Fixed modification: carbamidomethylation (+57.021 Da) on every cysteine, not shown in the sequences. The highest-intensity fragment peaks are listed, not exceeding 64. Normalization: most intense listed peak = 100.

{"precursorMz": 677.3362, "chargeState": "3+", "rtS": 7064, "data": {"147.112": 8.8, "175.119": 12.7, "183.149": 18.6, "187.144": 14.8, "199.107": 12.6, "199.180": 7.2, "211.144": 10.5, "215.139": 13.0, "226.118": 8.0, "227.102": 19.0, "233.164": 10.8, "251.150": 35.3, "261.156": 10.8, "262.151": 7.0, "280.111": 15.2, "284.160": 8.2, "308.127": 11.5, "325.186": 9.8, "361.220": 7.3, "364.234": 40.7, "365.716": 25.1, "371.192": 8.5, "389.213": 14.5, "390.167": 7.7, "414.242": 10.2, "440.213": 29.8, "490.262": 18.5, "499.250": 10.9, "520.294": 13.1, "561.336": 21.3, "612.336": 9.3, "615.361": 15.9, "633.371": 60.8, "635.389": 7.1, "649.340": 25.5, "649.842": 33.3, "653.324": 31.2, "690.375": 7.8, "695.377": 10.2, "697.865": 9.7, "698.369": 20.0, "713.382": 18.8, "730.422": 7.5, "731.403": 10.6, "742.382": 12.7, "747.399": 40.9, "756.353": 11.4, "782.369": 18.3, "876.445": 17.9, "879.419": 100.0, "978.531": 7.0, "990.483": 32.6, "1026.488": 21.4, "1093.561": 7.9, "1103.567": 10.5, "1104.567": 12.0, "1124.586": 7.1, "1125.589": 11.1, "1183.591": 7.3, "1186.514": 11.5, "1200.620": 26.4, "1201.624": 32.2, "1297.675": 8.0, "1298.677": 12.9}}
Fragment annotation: {"147.112": "y1", "261.156": "y2", "389.213": "y4", "490.262": "y5", "653.324": "y6", "782.369": "y7", "879.419": "y8", "440.213": "y8++", "1026.488": "y9", "1186.514": "y10", "215.139": "b2", "325.186": "b3-H2O", "499.250": "b5-H2O", "612.336": "b6-H2O", "713.382": "b7-H2O", "187.144": "a2", "390.167": "int PEY"}
Call: ITQSSLTICFPEYTGANK - very strong, 99%
Monoisotopic mass: 2028.9826 Da
Precursor mass error: +2.0 ppm
Share of listed intensity explained: 31%
Bond coverage: 10 of 17
Precursor neutral mass: 2028.987 Da
Probably co-isolated: LHLPTAPPPLNEGESLVSR (3+, m/z 676.37): y1 175.119, b2 251.150, y2 262.151, y3 361.220, b3 364.234, y5 561.336, b6 633.371, y6 690.375, b7 730.422, y7 747.399, y8 876.445, y9 990.483, y10 1103.567, y11 1200.620, y12 1297.675

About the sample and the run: Source species: Mus musculus. Experimental condition: genotype: wild type. The digesting enzyme was trypsin. Fragment spectra were generated by HCD and measured on Q Exactive Plus.